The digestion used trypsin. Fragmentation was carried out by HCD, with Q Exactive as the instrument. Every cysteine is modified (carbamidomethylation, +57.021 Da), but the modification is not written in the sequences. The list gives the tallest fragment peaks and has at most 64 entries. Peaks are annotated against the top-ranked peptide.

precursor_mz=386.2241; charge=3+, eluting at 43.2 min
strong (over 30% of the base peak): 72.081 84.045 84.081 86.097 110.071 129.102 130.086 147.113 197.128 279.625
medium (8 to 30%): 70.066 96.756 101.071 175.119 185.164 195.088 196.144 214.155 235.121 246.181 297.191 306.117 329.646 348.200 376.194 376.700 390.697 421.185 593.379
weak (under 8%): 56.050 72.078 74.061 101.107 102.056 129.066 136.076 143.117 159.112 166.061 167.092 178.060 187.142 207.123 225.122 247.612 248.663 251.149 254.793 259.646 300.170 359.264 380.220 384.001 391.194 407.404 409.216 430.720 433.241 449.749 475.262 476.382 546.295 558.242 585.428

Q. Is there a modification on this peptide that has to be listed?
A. No.

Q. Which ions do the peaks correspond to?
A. 86.097: imm(L/I); 72.081: imm(V); 84.081: imm(K-NH3); 110.071: imm(H); 129.102: y1-H2O; 147.113: y1; 130.086: y1-NH3; 84.045: imm(Q-NH3); 101.071: a1; 70.066: imm(P); 235.121: internal HP; 195.088: internal GH; 246.181: y2; 390.697: b7-H2O 2+; 593.379: y5; 348.200: internal PHI; 214.155: a2; 297.191: y5 2+; 167.092: internal GH-CO; 359.264: y3; 251.149: internal HI; 391.194: b7-NH3 2+; 380.220: parent-H2O 3+; 207.123: internal HP-CO; 74.061: y1 2+; 225.122: b2-NH3; 248.663: y4 2+; 409.216: b4-H2O; 449.749: y8-NH3 2+; 101.107: imm(K)

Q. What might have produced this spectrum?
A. QLQGHPHIVK (very high)

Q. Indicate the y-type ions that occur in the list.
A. y1, y2, y3, y4 and y5.

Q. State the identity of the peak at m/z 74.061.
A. m/z 74.061 corresponds to y1 2+, i.e. the last residue (K), charge 2+.

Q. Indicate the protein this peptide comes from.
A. Protein kinase domain-containing protein (TRIADDRAFT_57838, B3S1P7, Trichoplax adhaerens), residues 7 to 16.